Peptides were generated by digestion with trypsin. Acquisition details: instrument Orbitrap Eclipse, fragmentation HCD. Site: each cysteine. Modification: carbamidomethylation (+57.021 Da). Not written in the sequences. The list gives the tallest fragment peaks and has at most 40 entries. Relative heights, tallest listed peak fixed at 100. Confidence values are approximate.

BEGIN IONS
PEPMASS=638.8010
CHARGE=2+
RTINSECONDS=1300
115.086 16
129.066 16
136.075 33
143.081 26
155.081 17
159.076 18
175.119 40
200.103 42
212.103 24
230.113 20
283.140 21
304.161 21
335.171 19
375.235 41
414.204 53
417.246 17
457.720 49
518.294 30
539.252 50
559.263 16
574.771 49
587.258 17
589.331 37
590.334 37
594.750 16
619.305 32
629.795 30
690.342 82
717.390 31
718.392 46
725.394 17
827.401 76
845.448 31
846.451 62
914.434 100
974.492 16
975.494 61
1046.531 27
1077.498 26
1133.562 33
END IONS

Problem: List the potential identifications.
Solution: GAAYSHAEDSIR
P(correct): 0.99

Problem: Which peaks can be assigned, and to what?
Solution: b2 (129.066) | Y immonium (136.075) | y1 (175.119) | b3 (200.103) | y3 (375.235) | y7²⁺ (414.204) | y8²⁺ (457.720) | y9²⁺ (539.252) | a6 (559.263) | y10²⁺ (574.771) | b6 (587.258) | y5 (619.305) | precursor-H2O²⁺ (629.795) | y6 (690.342) | y7 (827.401) | y8 (914.434) | y9 (1077.498)
Another precursor seems to contribute: AASAEQQATIER, 2+, precursor 637.82. Ions: b2 (143.081) | b3 (230.113) | y2 (304.161) | y3 (417.246) | y4 (518.294) | y5 (589.331) | y6 (717.390) | y7 (845.448) | y8 (974.492)